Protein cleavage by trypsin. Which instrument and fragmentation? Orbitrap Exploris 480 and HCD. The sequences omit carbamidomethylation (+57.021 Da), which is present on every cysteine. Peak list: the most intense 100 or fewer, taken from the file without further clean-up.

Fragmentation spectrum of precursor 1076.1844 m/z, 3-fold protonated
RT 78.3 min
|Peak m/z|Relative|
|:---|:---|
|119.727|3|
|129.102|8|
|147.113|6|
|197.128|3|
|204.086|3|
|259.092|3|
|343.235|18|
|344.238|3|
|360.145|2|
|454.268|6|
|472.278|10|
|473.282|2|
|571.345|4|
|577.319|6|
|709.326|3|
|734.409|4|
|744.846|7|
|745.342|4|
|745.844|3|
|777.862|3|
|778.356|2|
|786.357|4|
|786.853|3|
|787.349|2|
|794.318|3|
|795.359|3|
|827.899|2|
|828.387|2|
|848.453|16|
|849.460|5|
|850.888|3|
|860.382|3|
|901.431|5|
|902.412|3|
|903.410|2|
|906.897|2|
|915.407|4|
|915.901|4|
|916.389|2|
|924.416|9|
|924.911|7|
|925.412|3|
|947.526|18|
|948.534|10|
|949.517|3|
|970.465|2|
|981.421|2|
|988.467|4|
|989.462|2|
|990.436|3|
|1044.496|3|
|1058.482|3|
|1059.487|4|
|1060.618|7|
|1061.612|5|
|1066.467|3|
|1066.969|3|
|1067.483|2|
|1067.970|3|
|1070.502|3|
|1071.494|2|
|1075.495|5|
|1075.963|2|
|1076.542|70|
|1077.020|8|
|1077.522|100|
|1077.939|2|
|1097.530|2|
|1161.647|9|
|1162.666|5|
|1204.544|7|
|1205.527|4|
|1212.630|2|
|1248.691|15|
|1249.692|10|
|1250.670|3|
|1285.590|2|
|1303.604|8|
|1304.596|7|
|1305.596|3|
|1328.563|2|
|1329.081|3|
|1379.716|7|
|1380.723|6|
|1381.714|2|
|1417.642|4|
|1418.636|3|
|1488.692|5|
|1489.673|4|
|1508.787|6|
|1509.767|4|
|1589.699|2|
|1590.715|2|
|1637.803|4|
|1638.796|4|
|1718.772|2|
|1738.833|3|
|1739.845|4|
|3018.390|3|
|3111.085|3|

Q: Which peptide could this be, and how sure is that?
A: KPTTDEGTASSEVNATEEMSTLVNYVEPVK
Chance of being right: 0.99
Alternatives: none

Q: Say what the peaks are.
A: y1-H2O = 129.102; y1 = 147.113; internal PV = 197.128; internal EE = 259.092; y3 = 343.235; y3 M+1 = 344.238; y4-H2O = 454.268; y4 = 472.278; y4 M+1 = 473.282; y5 = 571.345; b14++ = 709.326; y6 = 734.409; b15++ = 744.846; b15++ M+1 = 745.342; b15++ M+2 = 745.844; b16-H2O++ = 786.357; b16-H2O++ M+1 = 786.853; b16-H2O++ M+2 = 787.349; b16++ = 795.359; y7 = 848.453; y7 M+1 = 849.460; b17-H2O++ = 850.888; b9 = 901.431; b18-H2O++ = 915.407; b18-H2O++ M+1 = 915.901; b18++ = 924.416; b18++ M+1 = 924.911; b18++ M+2 = 925.412; y8 = 947.526; y8 M+1 = 948.534; b10-H2O = 970.465; b19-NH3++ = 981.421; b10 = 988.467; b10 M+1 = 989.462; b11-NH3 = 1058.482; y9 = 1060.618; y9 M+1 = 1061.612; prec-NH3+++ = 1070.502; y10 = 1161.647; b12 = 1204.544; y11 = 1248.691; y11 M+1 = 1249.692; b13-H2O = 1285.590; b13 = 1303.604; b13 M+1 = 1304.596; b13 M+2 = 1305.596; y12 = 1379.716; y12 M+1 = 1380.723; b14 = 1417.642; b14 M+1 = 1418.636; b15 = 1488.692; y13 = 1508.787; b16 = 1589.699; b16 M+1 = 1590.715; y14 = 1637.803; y14 M+1 = 1638.796; b17 = 1718.772; y15 = 1738.833; y15 M+1 = 1739.845

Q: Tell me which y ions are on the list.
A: y1, y3, y4, y5, y6, y7, y8, y9, y10, y11, y12, y13, y14 and y15.

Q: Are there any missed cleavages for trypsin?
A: No.

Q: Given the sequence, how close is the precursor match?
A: m/z calculated: 1076.1818. Resulting error: +2.4 ppm.

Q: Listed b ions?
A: b9, b10, b12, b13, b14, b15, b16, b17 and b18.